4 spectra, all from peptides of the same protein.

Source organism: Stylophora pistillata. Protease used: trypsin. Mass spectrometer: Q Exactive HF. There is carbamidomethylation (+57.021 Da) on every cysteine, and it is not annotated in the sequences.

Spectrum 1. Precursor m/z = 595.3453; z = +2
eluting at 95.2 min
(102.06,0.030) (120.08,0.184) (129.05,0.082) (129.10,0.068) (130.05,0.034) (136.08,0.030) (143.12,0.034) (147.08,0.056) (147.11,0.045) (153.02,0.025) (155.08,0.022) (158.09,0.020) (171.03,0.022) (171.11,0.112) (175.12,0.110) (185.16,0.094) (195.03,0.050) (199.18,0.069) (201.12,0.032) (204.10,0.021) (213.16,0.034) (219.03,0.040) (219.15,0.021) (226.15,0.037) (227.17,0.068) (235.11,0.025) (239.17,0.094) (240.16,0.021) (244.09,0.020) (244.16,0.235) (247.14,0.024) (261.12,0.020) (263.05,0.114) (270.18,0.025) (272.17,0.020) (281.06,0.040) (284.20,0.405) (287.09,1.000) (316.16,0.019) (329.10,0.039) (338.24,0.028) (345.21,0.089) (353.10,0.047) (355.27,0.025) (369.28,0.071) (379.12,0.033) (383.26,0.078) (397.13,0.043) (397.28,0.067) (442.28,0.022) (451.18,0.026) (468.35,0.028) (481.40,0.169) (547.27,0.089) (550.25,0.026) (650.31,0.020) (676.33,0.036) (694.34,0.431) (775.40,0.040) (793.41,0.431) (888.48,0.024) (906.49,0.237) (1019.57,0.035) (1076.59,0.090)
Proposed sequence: LGLLVFSDTPK
Probability correct: 99%
Could also be: none
Marked peaks: imm. F (120.08), y1-18 (129.10), a2 (143.12), y1 (147.11), b2 (171.11), internal LV-28 (185.16), internal LL-28 (199.18), internal LV (213.16), internal VF-28 (219.15), y2-18 (226.15), internal LL (227.17), internal FS (235.11), y2 (244.16), internal VF (247.14), b3 (284.20), y3 (345.21), a4 (369.28), internal GLLV (383.26), b4 (397.28), internal FSDT (451.18), y5 (547.27), y6-18 (676.33), y6 (694.34), y7-18 (775.40), y7 (793.41), y8-18 (888.48), y8 (906.49), y9 (1019.57), y10 (1076.59)

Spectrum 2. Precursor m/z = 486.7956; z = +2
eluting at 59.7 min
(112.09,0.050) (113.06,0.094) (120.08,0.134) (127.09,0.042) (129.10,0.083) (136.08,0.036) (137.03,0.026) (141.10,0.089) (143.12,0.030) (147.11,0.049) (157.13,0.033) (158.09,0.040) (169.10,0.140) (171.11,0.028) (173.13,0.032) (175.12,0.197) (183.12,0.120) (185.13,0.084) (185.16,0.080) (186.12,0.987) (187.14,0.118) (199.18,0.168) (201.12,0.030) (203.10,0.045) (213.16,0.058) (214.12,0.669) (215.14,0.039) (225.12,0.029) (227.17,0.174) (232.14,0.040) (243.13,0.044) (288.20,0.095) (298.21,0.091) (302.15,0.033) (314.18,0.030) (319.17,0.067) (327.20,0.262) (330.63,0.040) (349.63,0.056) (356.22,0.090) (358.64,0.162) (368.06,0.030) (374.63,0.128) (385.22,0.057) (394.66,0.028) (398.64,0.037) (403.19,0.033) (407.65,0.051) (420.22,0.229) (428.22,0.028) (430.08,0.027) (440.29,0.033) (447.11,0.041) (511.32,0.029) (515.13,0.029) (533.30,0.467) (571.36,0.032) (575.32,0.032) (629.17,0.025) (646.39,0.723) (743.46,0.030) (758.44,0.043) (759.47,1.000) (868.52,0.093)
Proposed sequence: NVILLTSGR
Probability correct: 99%
Could also be: none
Marked peaks: imm. R-17 (112.09), y1-17 (158.09), y1 (175.12), internal VI-28 (185.16), a2 (186.12), internal LT-28 (187.14), internal IL-28 (199.18), internal VI (213.16), b2 (214.12), internal LT (215.14), internal IL (227.17), y2 (232.14), y3-17 (302.15), y3 (319.17), b3 (327.20), y4-17 (403.19), y4 (420.22), b4 (440.29), y5 (533.30), y6 (646.39), y7 (759.47)

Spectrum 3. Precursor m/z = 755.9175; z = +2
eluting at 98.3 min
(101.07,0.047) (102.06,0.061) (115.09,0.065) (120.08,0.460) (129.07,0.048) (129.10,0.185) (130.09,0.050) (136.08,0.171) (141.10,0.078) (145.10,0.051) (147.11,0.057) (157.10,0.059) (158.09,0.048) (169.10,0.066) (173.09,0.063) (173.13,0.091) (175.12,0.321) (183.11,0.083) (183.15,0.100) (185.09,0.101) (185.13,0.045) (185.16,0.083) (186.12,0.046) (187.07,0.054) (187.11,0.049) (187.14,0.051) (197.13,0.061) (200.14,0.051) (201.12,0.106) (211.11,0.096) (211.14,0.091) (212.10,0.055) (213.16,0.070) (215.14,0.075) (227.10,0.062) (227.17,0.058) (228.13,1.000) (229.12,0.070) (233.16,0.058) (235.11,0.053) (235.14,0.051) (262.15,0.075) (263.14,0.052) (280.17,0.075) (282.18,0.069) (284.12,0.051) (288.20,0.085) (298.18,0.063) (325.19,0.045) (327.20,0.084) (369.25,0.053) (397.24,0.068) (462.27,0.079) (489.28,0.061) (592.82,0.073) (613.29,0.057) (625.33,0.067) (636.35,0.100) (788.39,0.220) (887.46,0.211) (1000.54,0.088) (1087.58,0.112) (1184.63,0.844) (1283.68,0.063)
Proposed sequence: LNVPSIVYYSISR
Probability correct: 99%
Could also be: none
Marked peaks: imm. Y (136.08), internal PS-28 (157.10), y1-17 (158.09), internal SI-28 (173.13), y1 (175.12), internal SI-18 (183.11), internal PS (185.09), internal IV-28 (185.16), internal VP (197.13), a2 (200.14), internal SI (201.12), b2-17 (211.11), internal IV (213.16), b2 (228.13), internal VY-28 (235.14), y2 (262.15), internal VY (263.14), internal PSI-18 (280.17), internal PSI (298.18), b3 (327.20), internal VPSI (397.24), y4 (462.27), y10^2 (592.82), y5 (625.33), y6 (788.39), y7 (887.46), y8 (1000.54), y9 (1087.58), y10 (1184.63), y11 (1283.68)

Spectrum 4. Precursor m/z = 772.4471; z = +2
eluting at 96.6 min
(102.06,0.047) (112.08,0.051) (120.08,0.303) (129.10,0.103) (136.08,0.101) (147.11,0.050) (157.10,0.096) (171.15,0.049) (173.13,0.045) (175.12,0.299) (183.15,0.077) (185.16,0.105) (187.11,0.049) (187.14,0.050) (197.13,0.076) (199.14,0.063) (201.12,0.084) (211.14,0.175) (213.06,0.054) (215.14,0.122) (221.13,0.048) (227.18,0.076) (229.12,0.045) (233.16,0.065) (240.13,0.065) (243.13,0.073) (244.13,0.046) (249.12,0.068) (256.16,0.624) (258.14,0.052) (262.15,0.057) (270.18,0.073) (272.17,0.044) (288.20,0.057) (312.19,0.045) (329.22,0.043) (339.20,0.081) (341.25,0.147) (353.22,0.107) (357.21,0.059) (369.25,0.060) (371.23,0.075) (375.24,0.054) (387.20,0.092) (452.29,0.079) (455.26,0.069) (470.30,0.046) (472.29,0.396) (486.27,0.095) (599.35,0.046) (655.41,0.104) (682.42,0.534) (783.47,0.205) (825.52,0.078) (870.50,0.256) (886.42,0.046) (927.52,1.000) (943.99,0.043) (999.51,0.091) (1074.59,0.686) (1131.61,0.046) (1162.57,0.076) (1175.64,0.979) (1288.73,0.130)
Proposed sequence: VGVITFGSTPIPSIR
Probability correct: 99%
Could also be: none
Marked peaks: imm. F (120.08), a2 (129.10), b2 (157.10), internal SI-28 (173.13), y1 (175.12), internal PI-28 (183.15), internal IT-28 (187.14), internal IT-18 (197.13), internal SI (201.12), internal PI (211.14), internal IT (215.14), internal TF-28 (221.13), internal TF (249.12), b3 (256.16), internal GVI (270.18), y2 (288.20), internal TPI (312.19), a4 (341.25), b4 (369.25), internal GVIT (371.23), y3 (375.24), b5-18 (452.29), y4-17 (455.26), b5 (470.30), y4 (472.29), b6-18 (599.35), y6 (682.42), y7 (783.47), y8 (870.50), y9 (927.52), y10 (1074.59), y11 (1175.64), y12 (1288.73)

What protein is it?
Collagen alpha-3(VI) chain (COL6A3, A0A2B4RUX8).